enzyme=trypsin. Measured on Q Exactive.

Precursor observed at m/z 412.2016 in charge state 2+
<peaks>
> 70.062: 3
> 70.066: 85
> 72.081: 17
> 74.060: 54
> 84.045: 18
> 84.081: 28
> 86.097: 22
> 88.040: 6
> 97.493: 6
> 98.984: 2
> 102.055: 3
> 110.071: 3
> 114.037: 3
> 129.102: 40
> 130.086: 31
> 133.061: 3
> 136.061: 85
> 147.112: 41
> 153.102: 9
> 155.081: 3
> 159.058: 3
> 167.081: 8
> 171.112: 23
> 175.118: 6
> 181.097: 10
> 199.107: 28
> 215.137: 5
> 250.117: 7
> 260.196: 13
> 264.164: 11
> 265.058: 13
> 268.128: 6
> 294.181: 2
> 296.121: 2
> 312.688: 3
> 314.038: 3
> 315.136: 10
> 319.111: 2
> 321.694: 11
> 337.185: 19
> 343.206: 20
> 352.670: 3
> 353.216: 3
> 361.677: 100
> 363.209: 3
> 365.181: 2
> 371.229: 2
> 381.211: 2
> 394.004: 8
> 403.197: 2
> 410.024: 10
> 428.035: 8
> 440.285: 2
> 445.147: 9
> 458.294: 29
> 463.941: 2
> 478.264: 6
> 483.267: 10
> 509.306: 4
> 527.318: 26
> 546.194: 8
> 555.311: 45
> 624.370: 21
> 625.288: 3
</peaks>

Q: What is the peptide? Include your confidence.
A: {"TPS(ph)PTLK": 0.99}

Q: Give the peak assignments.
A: 70.066 is imm. P, 74.060 is a1, 84.081 is imm. K-NH3, 86.097 is imm. L/I, 129.102 is y1-H2O, 130.086 is y1-NH3, 147.112 is y1, 171.112 is a2, 181.097 is b2-H2O, 199.107 is b2, 215.137 is internal-TL, 260.196 is y2, 264.164 is y5-H3PO4 2+, 265.058 is internal-PS(ph), 268.128 is b3-H3PO4, 312.688 is y6-H3PO4 2+, 352.670 is y6-H2O 2+, 361.677 is y6 2+, 363.209 is p-H3PO4 2+, 365.181 is b4-H3PO4, 403.197 is p-H2O 2+, 440.285 is y4-H2O, 445.147 is b4-H2O, 458.294 is y4, 527.318 is y5-H3PO4, 546.194 is b5-H2O, 624.370 is y6-H3PO4, 625.288 is y5

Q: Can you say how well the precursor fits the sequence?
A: That is an error of -0.2 ppm, since the calculated m/z is 412.2017.

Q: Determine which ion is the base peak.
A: The ion y6 2+ gives the peak at m/z 361.677; it corresponds to the last 6 residues (PSPTLK), charge 2+.